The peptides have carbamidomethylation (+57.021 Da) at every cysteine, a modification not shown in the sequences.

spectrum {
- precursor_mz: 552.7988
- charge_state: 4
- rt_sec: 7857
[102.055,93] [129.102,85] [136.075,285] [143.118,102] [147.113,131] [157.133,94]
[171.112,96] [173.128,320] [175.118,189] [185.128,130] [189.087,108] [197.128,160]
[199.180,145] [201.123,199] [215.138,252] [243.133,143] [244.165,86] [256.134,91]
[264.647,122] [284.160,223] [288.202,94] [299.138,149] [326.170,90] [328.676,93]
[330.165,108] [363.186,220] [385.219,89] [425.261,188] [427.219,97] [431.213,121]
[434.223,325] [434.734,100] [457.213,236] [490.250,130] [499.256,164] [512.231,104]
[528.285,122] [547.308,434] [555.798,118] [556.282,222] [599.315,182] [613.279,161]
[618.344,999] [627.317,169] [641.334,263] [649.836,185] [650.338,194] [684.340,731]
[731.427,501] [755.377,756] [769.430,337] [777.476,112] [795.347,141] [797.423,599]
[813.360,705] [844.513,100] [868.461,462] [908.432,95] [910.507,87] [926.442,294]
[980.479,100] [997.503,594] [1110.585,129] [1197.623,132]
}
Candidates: no confident match

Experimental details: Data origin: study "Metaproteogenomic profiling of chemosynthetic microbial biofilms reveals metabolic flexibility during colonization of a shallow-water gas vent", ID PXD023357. Sample details: organism: microbial mat metagenome (Epsilon- and Gammaproteobacteria); material: filamentous microbial biofilm; setting: shallow-water marine gas vent, about 3 m depth; extract: total protein, Laemmli buffer and urea, in-gel trypsin digest; method: label-free nanoLC-MS/MS, C18, Q Exactive HF, data-dependent acquisition. Peptides were generated by digestion with trypsin.